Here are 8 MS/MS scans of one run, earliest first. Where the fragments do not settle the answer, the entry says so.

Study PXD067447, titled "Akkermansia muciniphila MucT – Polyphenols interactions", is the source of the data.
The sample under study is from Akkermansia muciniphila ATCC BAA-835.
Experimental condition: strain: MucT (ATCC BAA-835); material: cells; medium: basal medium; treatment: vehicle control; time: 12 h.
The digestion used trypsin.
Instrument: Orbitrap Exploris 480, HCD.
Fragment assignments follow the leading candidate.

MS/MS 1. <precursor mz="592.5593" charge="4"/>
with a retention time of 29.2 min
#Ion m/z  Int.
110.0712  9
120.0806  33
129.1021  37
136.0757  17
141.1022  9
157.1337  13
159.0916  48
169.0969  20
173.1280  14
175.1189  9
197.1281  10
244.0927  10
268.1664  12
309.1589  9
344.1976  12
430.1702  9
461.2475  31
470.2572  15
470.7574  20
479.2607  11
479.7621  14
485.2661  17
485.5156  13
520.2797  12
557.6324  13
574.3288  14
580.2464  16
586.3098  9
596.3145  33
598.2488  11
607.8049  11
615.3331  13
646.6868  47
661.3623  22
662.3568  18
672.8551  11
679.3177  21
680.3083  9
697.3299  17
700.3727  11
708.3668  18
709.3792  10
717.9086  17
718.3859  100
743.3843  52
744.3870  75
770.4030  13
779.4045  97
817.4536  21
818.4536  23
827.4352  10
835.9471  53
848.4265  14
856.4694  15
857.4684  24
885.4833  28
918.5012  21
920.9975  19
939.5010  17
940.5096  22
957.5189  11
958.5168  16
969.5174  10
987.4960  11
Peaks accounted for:
  129.1021 y1-H2O
  136.0757 imm. Y
  159.0916 imm. W
  244.0927 b2
  268.1664 PAV internal
  430.1702 b3
  461.2475 y7-NH3^2+
  485.2661 y17^4+
  485.5156 y17^4+ iso1
  557.6324 y14^3+
  580.2464 b5-H2O
  615.3331 y9^2+
  646.6868 y17^3+
  672.8551 y10^2+
  679.3177 b6-H2O
  680.3083 b6-NH3
  697.3299 b6
  708.3668 y11^2+
  770.4030 y13-H2O^2+
  779.4045 y13^2+
  827.4352 y14-NH3^2+
  835.9471 y14^2+
  885.4833 y15^2+
  920.9975 y16^2+
  969.5174 y17^2+
First choice: QDWPAVIAAADKYRENKTYK
Confidence: 90%
Precursor mass error: +2.6 ppm
Cleavages seen: 9 of 19
Protein: Tetratricopeptide TPR_2 repeat protein (Amuc_0544, B2UP12)
Another precursor seems to contribute: NREPVFITVGSLSAQR [z=3] - y1 175.1189, y5 574.3288, b5 596.3145, y6 661.3623, y7 718.3859, b6 743.3843, y8 817.4536, b7 856.4694, y9 918.5012, b8 957.5189

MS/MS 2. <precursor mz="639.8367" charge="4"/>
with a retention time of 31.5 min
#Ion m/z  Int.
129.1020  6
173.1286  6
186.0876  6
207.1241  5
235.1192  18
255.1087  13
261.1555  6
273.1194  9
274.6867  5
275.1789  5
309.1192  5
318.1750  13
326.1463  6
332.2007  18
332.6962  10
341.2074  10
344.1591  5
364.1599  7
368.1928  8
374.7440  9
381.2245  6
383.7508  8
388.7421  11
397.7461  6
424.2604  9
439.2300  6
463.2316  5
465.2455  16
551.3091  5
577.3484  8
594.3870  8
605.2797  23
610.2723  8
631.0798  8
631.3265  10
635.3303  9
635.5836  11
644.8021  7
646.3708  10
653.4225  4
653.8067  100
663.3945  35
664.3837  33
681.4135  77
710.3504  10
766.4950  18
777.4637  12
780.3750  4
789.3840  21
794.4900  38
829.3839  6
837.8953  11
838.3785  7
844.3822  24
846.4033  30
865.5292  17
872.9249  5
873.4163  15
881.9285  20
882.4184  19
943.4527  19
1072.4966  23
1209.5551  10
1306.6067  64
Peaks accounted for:
  129.1020 y1-H2O
  186.0876 AN internal
  207.1241 PH-CO internal
  235.1192 PH internal
  255.1087 NGT-H2O internal
  261.1555 y3
  273.1194 NGT internal
  318.1750 y4
  332.2007 b6-H2O^2+
  332.6962 b6-NH3^2+
  341.2074 b6^2+
  344.1591 ANGT internal
  364.1599 PHE internal
  381.2245 b3-NH3
  388.7421 b7-H2O^2+
  397.7461 b7^2+
  424.2604 b8-H2O^2+
  463.2316 PHEV internal
  465.2455 y5
  577.3484 b5-NH3
  605.2797 y11^2+
  635.3303 precursor-H2O^4+
  635.5836 precursor-NH3^4+
  644.8021 y12-H2O^2+
  653.8067 y12^2+
  663.3945 b6-H2O
  664.3837 b6-NH3
  710.3504 y13^2+
  766.4950 a7
  777.4637 b7-NH3
  780.3750 y15-H2O^2+
  789.3840 y15^2+
  794.4900 b7
  837.8953 y16-NH3^2+
  844.3822 y8
  846.4033 y16^2+
  865.5292 b8
  872.9249 y17-H2O^2+
  873.4163 y17-NH3^2+
  881.9285 y17^2+
  943.4527 y9
  1072.4966 y10
  1209.5551 y11
  1306.6067 y12
First choice: QLRPVSIANGTIPHEVYSEFGGGK
Confidence: 99%
Precursor mass error: +1.7 ppm
Cleavages seen: 13 of 23
Protein: Small ribosomal subunit protein uS5 (rpsE, B2UQM7)

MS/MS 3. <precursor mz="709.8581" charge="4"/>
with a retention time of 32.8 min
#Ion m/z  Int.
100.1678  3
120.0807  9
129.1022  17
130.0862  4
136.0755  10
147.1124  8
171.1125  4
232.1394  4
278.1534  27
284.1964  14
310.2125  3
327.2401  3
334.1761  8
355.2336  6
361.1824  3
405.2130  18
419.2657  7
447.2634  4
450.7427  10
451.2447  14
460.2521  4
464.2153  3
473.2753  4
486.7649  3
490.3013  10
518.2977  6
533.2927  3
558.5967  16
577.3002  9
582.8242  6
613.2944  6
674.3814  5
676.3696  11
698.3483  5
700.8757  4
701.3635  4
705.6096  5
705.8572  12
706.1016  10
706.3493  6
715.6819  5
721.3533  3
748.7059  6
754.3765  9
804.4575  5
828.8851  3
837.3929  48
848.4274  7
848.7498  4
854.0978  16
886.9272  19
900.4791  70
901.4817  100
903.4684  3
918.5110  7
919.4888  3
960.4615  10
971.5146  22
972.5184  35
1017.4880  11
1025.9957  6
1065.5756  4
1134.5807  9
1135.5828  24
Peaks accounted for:
  120.0807 imm. F
  405.2130 b3
  701.3635 y6-H2O
  705.6096 precursor-NH3^4+
  705.8572 precursor-NH3^4+ iso1
  706.1016 precursor-NH3^4+ iso2
  706.3493 precursor-NH3^4+ iso3
  837.3929 b15-NH3^2+
  848.4274 y7
First choice: KEFWENVRVTGTADGINAELEKACR
Confidence: 60%
Another precursor seems to contribute: LGLYAPETLVEGR [z=2] - b2 171.1125, y2 232.1394, b3 284.1964, y3 361.1824, b4 447.2634, y4 460.2521, b5 518.2977, y6 674.3814, y8 900.4791, y9 971.5146, y10 1134.5807

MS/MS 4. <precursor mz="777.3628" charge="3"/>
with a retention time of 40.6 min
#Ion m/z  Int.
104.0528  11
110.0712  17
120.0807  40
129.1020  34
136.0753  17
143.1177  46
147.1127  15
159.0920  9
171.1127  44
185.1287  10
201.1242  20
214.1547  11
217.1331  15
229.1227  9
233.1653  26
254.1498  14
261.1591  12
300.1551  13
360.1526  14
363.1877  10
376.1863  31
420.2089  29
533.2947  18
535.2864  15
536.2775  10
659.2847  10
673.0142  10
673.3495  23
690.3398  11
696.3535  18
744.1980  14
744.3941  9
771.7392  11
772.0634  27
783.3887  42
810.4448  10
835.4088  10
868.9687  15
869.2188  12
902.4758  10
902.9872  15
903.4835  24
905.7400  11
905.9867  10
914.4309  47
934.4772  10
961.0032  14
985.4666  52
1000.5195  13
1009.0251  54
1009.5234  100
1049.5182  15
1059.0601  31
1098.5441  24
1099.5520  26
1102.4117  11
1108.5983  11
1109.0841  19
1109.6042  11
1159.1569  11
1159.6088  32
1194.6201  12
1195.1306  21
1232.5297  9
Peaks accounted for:
  104.0528 imm. M
  129.1020 y1-H2O
  136.0753 imm. Y
  143.1177 a2
  147.1127 y1
  171.1127 b2
  300.1551 b3
  363.1877 y3
  420.2089 y4
  533.2947 y5
  659.2847 b6
  696.3535 y6
  783.3887 y7
  914.4309 y8
  985.4666 y9
  1098.5441 y10
  1099.5520 y10 iso1
  1102.4117 b11-NH3
  1232.5297 b12
First choice: AVEPMMSDNGSILAMSYLGSEK
Confidence: 99%
Precursor mass error: +1.1 ppm
Cleavages seen: 12 of 21
Protein: Enoyl-[acyl-carrier-protein] reductase [NADH] (Amuc_1642, B2UM18)

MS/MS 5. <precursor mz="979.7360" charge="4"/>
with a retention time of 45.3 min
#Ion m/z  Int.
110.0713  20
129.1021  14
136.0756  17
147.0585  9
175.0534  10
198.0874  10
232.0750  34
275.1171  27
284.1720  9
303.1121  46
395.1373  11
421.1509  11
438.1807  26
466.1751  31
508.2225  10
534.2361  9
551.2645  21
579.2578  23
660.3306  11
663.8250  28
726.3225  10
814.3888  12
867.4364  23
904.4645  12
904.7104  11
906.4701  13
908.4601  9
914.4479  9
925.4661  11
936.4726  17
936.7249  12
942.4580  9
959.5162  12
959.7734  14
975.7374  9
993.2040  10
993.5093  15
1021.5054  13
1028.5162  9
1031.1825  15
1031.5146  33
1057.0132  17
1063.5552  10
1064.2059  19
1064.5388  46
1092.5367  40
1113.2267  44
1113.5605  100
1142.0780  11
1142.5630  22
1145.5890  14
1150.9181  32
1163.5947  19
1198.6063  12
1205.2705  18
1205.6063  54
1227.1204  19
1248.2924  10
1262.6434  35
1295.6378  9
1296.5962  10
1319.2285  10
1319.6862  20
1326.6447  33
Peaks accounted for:
  110.0713 imm. H
  129.1021 y1-H2O
  136.0756 imm. Y
  147.0585 a2
  175.0534 b2
  232.0750 b3
  275.1171 a4
  284.1720 y2
  303.1121 b4
  395.1373 CGAY internal
  438.1807 a5
  466.1751 b5
  551.2645 a6
  579.2578 b6
  660.3306 y6
  663.8250 y12^2+
  726.3225 b7
  867.4364 y16^2+
  906.4701 y8
  925.4661 y27^3+
  1021.5054 y9
  1028.5162 y19^2+
  1031.1825 y30^3+
  1031.5146 y30^3+ iso1
  1057.0132 y20^2+
  1064.2059 y31^3+
  1064.5388 y31^3+ iso1
  1092.5367 y10
  1113.2267 y32^3+
  1113.5605 y32^3+ iso1
  1142.0780 y22^2+
  1150.9181 y33^3+
  1198.6063 y23^2+
  1205.2705 y34^3+
  1205.6063 y34^3+ iso1
  1227.1204 y24^2+
  1262.6434 y25^2+
  1295.6378 b26^2+
  1326.6447 y12
First choice: ACGAYLFVDMAHIAGLVAGGQHPNPVPHADFVSSTTHK
Confidence: 99%
Precursor mass error: +4.2 ppm
Cleavages seen: 21 of 37
Protein: Serine hydroxymethyltransferase (glyA, B2UM06)

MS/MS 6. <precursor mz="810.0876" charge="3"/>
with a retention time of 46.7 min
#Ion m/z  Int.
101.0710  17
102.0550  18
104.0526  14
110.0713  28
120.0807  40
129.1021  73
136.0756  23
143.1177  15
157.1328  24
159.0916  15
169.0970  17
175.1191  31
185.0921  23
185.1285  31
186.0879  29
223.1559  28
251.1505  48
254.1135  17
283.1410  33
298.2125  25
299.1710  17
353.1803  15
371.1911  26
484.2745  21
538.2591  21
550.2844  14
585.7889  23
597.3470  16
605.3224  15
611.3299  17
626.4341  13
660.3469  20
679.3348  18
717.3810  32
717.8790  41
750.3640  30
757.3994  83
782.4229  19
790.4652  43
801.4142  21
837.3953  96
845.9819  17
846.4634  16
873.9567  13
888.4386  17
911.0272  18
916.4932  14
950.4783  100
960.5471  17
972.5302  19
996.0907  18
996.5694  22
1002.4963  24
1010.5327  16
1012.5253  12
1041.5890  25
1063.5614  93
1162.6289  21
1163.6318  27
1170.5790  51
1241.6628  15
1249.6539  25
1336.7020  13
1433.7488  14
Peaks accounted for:
  101.0710 imm. Q
  102.0550 imm. E
  104.0526 imm. M
  120.0807 imm. F
  157.1328 a2
  159.0916 imm. W
  175.1191 y1
  185.1285 b2
  298.2125 b3
  585.7889 y10^2+
  660.3469 y5
  757.3994 y6
  888.4386 y7
  1170.5790 y10
First choice: ALLVGLTEQFGEPANMPEWVAR
Confidence: 90%
Precursor mass error: +6.3 ppm
Cleavages seen: 7 of 21
Protein: Sel1 domain protein repeat-containing protein (Amuc_1976, B2UNS3)
Another precursor seems to contribute: ANPSSVILSAEMMLR [z=2] - b2 186.0879, b3 283.1410, y4 550.2844, y6 750.3640, y7 837.3953, y8 950.4783, y9 1063.5614, y10 1162.6289, y12 1336.7020, y13 1433.7488

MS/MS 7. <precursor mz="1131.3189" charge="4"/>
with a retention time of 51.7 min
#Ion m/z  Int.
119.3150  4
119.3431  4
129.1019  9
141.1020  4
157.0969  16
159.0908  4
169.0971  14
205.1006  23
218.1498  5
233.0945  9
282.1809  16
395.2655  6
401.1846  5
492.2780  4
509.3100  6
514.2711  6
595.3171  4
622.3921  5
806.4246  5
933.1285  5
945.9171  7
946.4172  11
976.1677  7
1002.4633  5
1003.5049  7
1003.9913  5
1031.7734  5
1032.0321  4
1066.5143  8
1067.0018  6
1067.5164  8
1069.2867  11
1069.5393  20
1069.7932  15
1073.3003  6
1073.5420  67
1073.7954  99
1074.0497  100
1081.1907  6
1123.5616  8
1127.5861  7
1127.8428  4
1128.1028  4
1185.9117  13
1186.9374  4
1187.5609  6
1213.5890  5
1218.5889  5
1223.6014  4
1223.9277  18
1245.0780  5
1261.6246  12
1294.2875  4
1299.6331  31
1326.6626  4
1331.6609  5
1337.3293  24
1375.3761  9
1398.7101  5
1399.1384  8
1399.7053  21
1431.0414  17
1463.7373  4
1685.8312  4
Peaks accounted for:
  129.1019 y1-H2O
  159.0908 imm. W
  205.1006 a2
  218.1498 y2
  233.0945 b2
  401.1846 b4
  514.2711 b5
  933.1285 y24^3+
  945.9171 y16^2+
  946.4172 y16^2+ iso1
  1002.4633 y17^2+
  1066.5143 y18^2+
  1073.3003 y37^4+
  1123.5616 y29^3+
  1223.6014 y31^3+
First choice: TMPAILNLNWGAWEKPLVDQIKLPAEMWERNEGTNEEAK
Confidence: 90%
Precursor mass error: +0.1 ppm
Cleavages seen: 10 of 38
Protein: Verru_Chthon cassette protein A (Amuc_0172, B2ULX2)

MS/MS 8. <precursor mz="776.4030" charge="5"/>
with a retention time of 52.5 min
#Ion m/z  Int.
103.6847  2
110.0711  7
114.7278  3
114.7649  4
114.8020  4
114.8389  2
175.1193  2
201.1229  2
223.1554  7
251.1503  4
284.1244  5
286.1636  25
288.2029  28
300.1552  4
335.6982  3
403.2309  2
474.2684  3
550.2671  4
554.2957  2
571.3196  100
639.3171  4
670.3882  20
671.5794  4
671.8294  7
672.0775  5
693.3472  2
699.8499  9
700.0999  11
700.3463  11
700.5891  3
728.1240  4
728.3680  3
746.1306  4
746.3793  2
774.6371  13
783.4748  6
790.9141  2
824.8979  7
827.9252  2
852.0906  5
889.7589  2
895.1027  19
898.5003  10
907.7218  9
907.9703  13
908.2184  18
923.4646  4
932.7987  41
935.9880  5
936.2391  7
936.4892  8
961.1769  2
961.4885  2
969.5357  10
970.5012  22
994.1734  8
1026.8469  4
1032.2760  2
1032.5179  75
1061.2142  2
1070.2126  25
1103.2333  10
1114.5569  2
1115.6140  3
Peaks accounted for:
  110.0711 imm. H
  175.1193 y1
  201.1229 SL internal
  223.1554 a2
  251.1503 b2
  284.1244 PAD internal
  286.1636 y5^2+
  288.2029 y2
  300.1552 IAD internal
  335.6982 y6^2+
  403.2309 y3
  474.2684 y4
  550.2671 b14^3+
  554.2957 y5-NH3
  571.3196 y5
  670.3882 y6
  783.4748 y7
  824.8979 b14^2+
  852.0906 b22^3+
  895.1027 b23^3+
  898.5003 y8
  932.7987 b24^3+
  969.5357 y9
  970.5012 b25^3+
  994.1734 b26^3+
  1032.5179 b27^3+
  1070.2126 b28^3+
  1103.2333 b29^3+
  1115.6140 y20^2+
First choice: HIGPQGEERREMLDSLGYRTLDELIADIVPADIR
Confidence: 90%
Precursor mass error: -0.2 ppm
Cleavages seen: 14 of 33
Protein: Glycine dehydrogenase (decarboxylating) (gcvP, B2UNH4)